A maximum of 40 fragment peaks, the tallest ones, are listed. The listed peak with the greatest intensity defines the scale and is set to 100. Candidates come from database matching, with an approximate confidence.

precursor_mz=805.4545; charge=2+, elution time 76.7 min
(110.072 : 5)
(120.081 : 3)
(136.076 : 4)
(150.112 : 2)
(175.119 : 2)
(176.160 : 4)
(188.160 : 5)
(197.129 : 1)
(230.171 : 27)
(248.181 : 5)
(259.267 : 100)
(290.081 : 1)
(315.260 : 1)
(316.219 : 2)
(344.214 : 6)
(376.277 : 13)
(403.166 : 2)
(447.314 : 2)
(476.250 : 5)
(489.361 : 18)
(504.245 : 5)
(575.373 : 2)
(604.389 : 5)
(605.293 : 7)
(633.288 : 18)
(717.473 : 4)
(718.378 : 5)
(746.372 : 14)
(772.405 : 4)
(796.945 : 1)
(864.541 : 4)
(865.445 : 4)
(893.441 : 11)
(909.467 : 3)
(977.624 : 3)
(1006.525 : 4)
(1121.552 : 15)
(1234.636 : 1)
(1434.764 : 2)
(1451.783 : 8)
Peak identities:
y1 +K[+229.1629]	376.277
y2 +L	489.361
y3 +D	604.389
y4 +L	717.473
y5 +F	864.541
y6 +L	977.624
b1 +[+229.1629]-N	344.214
b2 +C[+57.0215]	504.245
b3 +E	633.288
b4 +L	746.372
b5 +F	893.441
b6 +L	1006.525
b7 +D	1121.552
b8 +L	1234.636
a1	316.219
a2	476.250
a3	605.293
a4	718.378
a5	865.445
precursor-NH3^2	796.945
C[+57.0215]E internal	290.081
C[+57.0215]EL internal	403.166
Imm-F	120.081
whole tag	230.171
Best hit: [+229.1629]-NC[+57.0215]ELFLDLK[+229.1629]
P(correct): 0.99
Mods: a TMT 6/10/11-plex tag on the N-terminus, carbamidomethylation on C2 and a TMT 6/10/11-plex tag on K9
Theoretical neutral mass: 1608.8951 Da
Precursor mass error: -0.4 ppm
Bonds covered: 8 of 8
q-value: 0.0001
Protein match: Orotidine 5'-phosphate decarboxylase (pyrF, P25971)
Residues: 54-62
Taxon: Bacillus subtilis
Observed mass: 1608.894 Da
Order not shown by the fragments: none

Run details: This one is from Bacillus subtilis PY79. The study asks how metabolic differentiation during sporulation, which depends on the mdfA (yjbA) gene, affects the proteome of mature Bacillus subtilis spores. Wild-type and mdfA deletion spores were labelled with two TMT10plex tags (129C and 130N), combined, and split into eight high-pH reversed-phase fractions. Sample conditions: strain: PY79; material: mature spores; extract: high pH reversed-phase peptide fraction; fraction: 4. Proteolysis: trypsin. Data acquired on Orbitrap Fusion.